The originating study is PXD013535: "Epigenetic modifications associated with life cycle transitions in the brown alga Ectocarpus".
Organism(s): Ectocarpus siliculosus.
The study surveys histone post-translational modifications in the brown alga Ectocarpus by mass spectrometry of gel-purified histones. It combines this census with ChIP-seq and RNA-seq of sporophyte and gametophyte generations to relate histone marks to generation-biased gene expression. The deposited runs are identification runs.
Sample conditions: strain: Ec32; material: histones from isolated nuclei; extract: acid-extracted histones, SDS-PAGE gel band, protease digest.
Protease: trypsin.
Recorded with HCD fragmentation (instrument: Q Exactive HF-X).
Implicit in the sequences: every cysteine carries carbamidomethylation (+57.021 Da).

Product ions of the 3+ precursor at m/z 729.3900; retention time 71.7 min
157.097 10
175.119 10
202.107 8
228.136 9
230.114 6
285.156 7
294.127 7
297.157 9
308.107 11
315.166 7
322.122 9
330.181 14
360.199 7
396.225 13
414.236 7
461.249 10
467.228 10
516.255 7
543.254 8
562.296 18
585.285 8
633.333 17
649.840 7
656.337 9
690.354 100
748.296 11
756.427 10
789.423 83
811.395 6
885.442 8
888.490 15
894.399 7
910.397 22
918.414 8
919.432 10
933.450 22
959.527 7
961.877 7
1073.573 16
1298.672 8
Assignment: GVASVTQIGNSVNAVVGATTANR (very high)
Calculated mass: 2185.1451 Da; Precursor error: +1.4 ppm; Explained intensity: 65%; Species: Ectocarpus siliculosus; Neutral mass: 2185.148 Da
Annotated peaks:
157.097 10 b2+
175.119 10 y1+
202.107 8 none
228.136 9 b3+
230.114 6 internal TQ
285.156 7 internal IGN
294.127 7 none
297.157 9 b4-H2O+
308.107 11 none
315.166 7 b4+
322.122 9 none
330.181 14 none
360.199 7 y3+
396.225 13 b5-H2O+
414.236 7 b5+
461.249 10 y4+
467.228 10 none
516.255 7 none
543.254 8 none
562.296 18 y5+
585.285 8 none
633.333 17 y6+
649.840 7 none
656.337 9 none
690.354 100 y7+
748.296 11 none
756.427 10 b8+
789.423 83 y8+
811.395 6 none
885.442 8 none
888.490 15 y9+
894.399 7 none
910.397 22 none
918.414 8 none
919.432 10 none
933.450 22 none
959.527 7 y10+
961.877 7 none
1073.573 16 y11+
1298.672 8 b14+